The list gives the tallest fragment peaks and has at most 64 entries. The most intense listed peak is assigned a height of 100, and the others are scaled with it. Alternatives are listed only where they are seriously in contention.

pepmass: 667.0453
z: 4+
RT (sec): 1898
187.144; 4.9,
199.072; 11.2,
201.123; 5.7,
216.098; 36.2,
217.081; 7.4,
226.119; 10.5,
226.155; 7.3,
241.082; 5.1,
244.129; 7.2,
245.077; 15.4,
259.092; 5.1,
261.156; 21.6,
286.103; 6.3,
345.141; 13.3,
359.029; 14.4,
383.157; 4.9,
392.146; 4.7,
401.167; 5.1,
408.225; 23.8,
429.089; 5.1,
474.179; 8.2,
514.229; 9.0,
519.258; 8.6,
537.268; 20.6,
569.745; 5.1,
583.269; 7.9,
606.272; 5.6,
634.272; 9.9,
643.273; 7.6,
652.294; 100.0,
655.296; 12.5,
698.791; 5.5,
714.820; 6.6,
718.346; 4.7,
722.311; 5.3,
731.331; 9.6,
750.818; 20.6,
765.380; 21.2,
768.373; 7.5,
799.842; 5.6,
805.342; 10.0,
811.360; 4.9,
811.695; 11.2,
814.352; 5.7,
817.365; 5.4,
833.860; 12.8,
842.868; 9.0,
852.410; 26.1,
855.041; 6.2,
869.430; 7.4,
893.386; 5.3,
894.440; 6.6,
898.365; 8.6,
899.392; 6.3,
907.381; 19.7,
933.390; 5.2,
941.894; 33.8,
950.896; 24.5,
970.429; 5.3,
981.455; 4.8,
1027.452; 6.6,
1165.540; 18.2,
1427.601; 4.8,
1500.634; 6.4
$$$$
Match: SQEEPKDTFEH[Carbamidomethyl]DPSESIDEFNK, probability 35% or SQEEPKDTFE[Carbamidomethyl]HDPSESIDEFNK, probability 20% or SQEEPKDTFEHD[Carbamidomethyl]PSESIDEFNK, probability 10% or SQEEPK[Carbamidomethyl]DTFEHDPSESIDEFNK, probability 5% or other, probability 30%
Neutral mass: 2664.152 Da
Fragment matches, taking the likeliest candidate: {"b2-NH3": 199.07, "internal-SI": 201.12, "b2": 216.10, "internal-DT": 217.08, "internal-PK": 226.16, "internal-EE-H2O": 241.08, "y2-NH3": 244.13, "internal-DE": 245.08, "internal-EE": 259.09, "y2": 261.16, "b3": 345.14, "internal-DEF": 392.15, "internal-PSES": 401.17, "y3": 408.23, "b4": 474.18, "y4-H2O": 519.26, "y4": 537.27, "y10^2+": 583.27, "b16^3+": 634.27, "y5": 652.29, "internal-PKDTFE": 718.35, "y18^3+": 731.33, "b12^2+": 750.82, "y6": 765.38, "b7": 814.35, "y20^3+": 817.37, "b14-H2O^2+": 833.86, "y7": 852.41, "b15^2+": 907.38, "b16-H2O^2+": 941.89, "b16^2+": 950.90, "y8": 981.46, "y10": 1165.54, "b12": 1500.63}

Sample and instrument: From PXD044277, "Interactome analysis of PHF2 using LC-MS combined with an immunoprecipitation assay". organism=Homo sapiens. Digestion protease: trypsin. MS2 spectra: HCD, acquired on Q Exactive.